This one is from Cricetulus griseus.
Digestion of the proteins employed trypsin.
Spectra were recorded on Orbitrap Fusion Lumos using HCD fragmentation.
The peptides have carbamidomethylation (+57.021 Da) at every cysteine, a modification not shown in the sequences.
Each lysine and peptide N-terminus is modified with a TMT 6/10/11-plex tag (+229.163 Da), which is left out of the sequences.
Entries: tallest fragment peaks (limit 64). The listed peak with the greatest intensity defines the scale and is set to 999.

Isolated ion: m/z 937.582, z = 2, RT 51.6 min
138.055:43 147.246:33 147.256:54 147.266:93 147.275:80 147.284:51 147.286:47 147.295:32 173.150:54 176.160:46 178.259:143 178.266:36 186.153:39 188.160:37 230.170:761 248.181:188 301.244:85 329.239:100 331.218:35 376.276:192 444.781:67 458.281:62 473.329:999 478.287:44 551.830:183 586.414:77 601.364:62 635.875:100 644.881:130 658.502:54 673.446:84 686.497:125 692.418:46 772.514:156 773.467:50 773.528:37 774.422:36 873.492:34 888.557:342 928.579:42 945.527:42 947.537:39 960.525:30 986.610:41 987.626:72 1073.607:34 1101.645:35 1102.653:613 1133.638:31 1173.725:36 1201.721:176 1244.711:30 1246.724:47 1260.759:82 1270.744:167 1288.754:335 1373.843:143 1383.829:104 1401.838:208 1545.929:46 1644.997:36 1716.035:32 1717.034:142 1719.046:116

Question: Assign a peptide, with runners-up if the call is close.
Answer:
1) VKSDVDVSLPK: secure

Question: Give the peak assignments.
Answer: 230.170 (cleaved tag); 301.244 (a1); 329.239 (b1); 376.276 (y1); 473.329 (y2); 551.830 (b6^2+); 586.414 (y3); 601.364 (b7^2+); 635.875 (b8-H2O^2+); 644.881 (b8^2+); 658.502 (a2); 673.446 (y4); 686.497 (b2); 692.418 (b9-H2O^2+); 772.514 (y5); 773.467 (y10^2+); 773.528 (b3); 888.557 (b4); 928.579 (prec-H2O^2+); 986.610 (y7); 987.626 (b5); 1101.645 (y8); 1102.653 (b6); 1173.725 (a7); 1201.721 (b7); 1260.759 (a8); 1270.744 (b8-H2O); 1288.754 (b8); 1373.843 (a9); 1383.829 (b9-H2O); 1401.838 (b9); 1545.929 (y10)

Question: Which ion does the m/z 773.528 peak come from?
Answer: m/z 773.528 is labelled b3, which refers to the first 3 residues (VKS), charge 1+.

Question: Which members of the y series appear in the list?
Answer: y1, y2, y3, y4, y5, y7, y8 and y10.

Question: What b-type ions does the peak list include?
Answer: b1, b2, b3, b4, b5, b6, b7, b8 and b9.

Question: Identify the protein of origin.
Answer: Neuroblast differentiation-associated protein AHNAK isoform X20 (Ahnak, A0A9J7GVT0), residues 1717 to 1727 (other genes whose proteins hold it: 1).